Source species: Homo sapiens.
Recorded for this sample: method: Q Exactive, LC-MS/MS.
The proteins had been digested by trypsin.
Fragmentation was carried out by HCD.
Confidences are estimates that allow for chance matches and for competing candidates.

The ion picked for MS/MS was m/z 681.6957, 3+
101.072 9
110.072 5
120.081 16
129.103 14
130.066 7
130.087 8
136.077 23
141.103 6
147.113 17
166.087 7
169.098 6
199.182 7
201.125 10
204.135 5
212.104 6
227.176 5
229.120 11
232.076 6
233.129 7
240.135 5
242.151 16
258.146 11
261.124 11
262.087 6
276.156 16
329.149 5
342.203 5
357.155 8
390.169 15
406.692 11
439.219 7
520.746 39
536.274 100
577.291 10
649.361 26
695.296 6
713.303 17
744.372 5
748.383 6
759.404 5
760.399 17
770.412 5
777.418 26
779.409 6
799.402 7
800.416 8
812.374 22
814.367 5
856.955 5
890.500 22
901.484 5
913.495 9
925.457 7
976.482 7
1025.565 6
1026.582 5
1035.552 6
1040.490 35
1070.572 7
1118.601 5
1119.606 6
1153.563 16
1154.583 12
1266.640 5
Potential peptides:
- NM(+15.99)GAHSVVLDLLQIPYEK (confidence 0.99)
Elemental formula: C91H147N23O28S
Calculated monoisotopic mass: 2042.0507 Da
Precursor mass error: +7.1 ppm
Share of listed intensity explained: 79%
Bonds covered: 12 of 17
From protein: Inositol 1,4,5-trisphosphate-gated calcium channel ITPR2 (ITPR2, Q14571)
Protein's organism: Homo sapiens
Observed mass: 2042.065 Da
Annotation:
ion	m/z
imm. Q	101.072
imm. H	110.072
y1-H2O	129.103
y2-NH3 2+	130.066
y1-NH3	130.087
imm. Y	136.077
y1	147.113
int LL-CO	199.182
int LD-CO	201.125
int LL	227.176
int LD	229.120
int PY-CO	233.129
int LQ	242.151
y2-H2O	258.146
int PY	261.124
b2	262.087
y2	276.156
int LDL	342.203
b7 2+	357.155
int PYE	390.169
b8 2+	406.692
y3	439.219
b10 2+	520.746
y4	536.274
b11 2+	577.291
y5	649.361
b7-H2O	695.296
b7	713.303
y6-H2O	759.404
y6-NH3	760.399
y6	777.418
b8	812.374
y7	890.500
b9	925.457
b10-CH4SO	976.482
b10	1040.490
y9	1118.601
y9 13C	1119.606
b11	1153.563
b12	1266.640